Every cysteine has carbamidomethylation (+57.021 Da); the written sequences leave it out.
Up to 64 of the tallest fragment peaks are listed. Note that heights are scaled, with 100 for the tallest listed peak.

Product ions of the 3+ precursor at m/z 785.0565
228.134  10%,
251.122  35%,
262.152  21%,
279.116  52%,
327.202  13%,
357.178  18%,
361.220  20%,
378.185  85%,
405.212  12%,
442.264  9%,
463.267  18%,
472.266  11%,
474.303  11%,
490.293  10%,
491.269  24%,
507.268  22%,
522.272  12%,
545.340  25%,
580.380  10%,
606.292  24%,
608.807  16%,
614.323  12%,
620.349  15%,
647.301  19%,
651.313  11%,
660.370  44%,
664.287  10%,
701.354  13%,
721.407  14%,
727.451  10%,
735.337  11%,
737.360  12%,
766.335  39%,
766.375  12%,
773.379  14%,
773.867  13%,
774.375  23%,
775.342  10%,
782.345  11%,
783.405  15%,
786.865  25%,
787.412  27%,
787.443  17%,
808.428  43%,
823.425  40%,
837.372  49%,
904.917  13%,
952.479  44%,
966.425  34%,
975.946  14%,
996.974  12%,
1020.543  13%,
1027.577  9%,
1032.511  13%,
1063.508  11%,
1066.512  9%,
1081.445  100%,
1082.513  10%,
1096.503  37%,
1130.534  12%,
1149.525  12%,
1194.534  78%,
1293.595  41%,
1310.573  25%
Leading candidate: LQKPIFDTVDDEEYDALVSR
Match confidence: 0.99
Elemental formula: C104H161N25O37
Intensity explained: 21%
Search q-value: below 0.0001
Residues the ladder does not order: L1-I5, D7-T8, V9-E12, S19-R20
Ions assigned: 262.152 -> y2; 361.220 -> y3; 463.267 -> b8-H2O++; 472.266 -> b8++; 474.303 -> y4; 545.340 -> y5; 580.380 -> b5; 660.370 -> y6; 701.354 -> b12++; 727.451 -> b6; 823.425 -> y7; 904.917 -> b15++; 952.479 -> y8; 996.974 -> b17++; 1063.508 -> y9-H2O

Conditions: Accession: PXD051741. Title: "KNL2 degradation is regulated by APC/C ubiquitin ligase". The origin of the sample is Arabidopsis thaliana. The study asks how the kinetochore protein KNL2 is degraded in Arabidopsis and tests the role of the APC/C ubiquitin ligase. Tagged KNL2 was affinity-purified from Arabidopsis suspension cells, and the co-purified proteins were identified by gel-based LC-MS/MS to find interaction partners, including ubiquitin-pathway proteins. Recorded for this sample: extract: IgG bead affinity purification, in-gel tryptic digest. The digestion used trypsin. Spectrometer: maXis.